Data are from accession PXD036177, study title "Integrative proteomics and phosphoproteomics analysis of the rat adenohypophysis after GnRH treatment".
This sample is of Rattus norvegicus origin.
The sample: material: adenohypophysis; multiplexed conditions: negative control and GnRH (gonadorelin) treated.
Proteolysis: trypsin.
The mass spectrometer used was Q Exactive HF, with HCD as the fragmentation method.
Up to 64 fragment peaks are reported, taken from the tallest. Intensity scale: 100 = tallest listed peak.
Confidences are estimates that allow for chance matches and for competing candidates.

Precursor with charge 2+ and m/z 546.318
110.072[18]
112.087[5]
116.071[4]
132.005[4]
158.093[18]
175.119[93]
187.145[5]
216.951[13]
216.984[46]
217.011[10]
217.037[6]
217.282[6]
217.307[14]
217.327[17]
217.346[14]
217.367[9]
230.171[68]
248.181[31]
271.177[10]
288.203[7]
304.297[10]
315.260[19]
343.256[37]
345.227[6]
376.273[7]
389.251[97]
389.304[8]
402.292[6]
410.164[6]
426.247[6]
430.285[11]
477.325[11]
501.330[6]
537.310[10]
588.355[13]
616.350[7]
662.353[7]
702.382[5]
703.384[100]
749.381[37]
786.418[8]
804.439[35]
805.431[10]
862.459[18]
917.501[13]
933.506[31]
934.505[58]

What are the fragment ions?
{"175.12": "y1", "288.20": "y2", "389.25": "y3", "662.35": "y6", "749.38": "y7", "343.26": "b1", "430.29": "b2", "501.33": "b3", "588.36": "b4", "703.38": "b5", "804.44": "b6", "917.50": "b7", "158.09": "y1-NH3", "271.18": "y2-NH3", "786.42": "b6-H2O", "315.26": "a1", "402.29": "a2", "537.31": "prec-H2O++", "112.09": "imm(R-NH3)", "230.17": "intact tag"}

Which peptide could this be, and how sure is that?
[TMT6plex]-LSASDTLR
Match confidence: 0.99
Competing matches: none in contention